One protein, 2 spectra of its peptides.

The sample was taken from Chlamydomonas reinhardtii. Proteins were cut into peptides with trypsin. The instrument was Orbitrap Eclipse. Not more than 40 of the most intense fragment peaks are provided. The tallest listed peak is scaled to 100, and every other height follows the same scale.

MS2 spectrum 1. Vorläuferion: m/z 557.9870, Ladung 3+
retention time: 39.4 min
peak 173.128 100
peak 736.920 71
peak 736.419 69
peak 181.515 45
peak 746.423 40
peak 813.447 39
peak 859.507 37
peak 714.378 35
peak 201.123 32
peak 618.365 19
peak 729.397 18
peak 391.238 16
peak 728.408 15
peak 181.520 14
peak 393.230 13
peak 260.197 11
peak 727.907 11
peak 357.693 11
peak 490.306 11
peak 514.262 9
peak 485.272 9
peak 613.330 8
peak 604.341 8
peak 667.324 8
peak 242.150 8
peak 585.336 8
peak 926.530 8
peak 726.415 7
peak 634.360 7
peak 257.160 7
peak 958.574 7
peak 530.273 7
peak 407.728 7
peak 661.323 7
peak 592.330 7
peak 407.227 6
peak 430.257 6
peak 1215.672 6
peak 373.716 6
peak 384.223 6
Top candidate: SLGAKQEVLQQVMLK (prob. 0.99)
Assignments:
* 173.128 = a2
* 736.920 = y13^2 13C
* 736.419 = y13^2
* 746.423 = y6
* 813.447 = b8
* 859.507 = y7
* 714.378 = b7
* 201.123 = b2
* 618.365 = y5
* 729.397 = y6-NH3
* 391.238 = y3
* 728.408 = y13-NH3^2 13C
* 260.197 = y2
* 727.907 = y13-NH3^2
* 357.693 = b7^2
* 490.306 = y4
* 485.272 = KQEV internal
* 242.150 = LQ internal
* 585.336 = b6
* 926.530 = b9
* 257.160 = KQ internal
* 958.574 = y8
* 407.227 = b8^2
* 430.257 = y7^2
* 1215.672 = y10
* 373.716 = y6^2

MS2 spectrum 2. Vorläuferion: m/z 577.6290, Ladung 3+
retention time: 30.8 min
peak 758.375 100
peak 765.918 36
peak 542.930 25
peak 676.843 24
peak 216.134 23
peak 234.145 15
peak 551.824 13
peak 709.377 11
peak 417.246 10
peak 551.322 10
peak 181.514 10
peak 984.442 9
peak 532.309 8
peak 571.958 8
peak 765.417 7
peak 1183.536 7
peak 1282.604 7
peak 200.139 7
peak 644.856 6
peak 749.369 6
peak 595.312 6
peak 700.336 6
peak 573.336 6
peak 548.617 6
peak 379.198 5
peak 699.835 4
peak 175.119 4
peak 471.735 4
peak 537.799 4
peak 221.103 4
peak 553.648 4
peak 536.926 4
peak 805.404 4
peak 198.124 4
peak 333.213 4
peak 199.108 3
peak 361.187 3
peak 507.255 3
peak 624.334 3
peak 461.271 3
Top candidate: SKYYDRLSADAGAVSK (prob. 0.99)
Assignments:
* 758.375 = y14^2
* 676.843 = y13^2
* 216.134 = b2
* 234.145 = y2
* 532.309 = y6
* 571.958 = precursor-NH3^3
* 749.369 = b14^2
* 595.312 = y12^2
* 700.336 = b13^2 13C
* 548.617 = y15^3
* 379.198 = b3
* 699.835 = b13^2
* 537.799 = y11^2
* 805.404 = y9
* 198.124 = b2-H2O
* 333.213 = y3
* 199.108 = b2-NH3
* 361.187 = b3-H2O
* 507.255 = b8^2
* 461.271 = y5

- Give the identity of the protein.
  EF-hand domain-containing protein (CHLRE_07g314800v5, A0A2K3DIL5).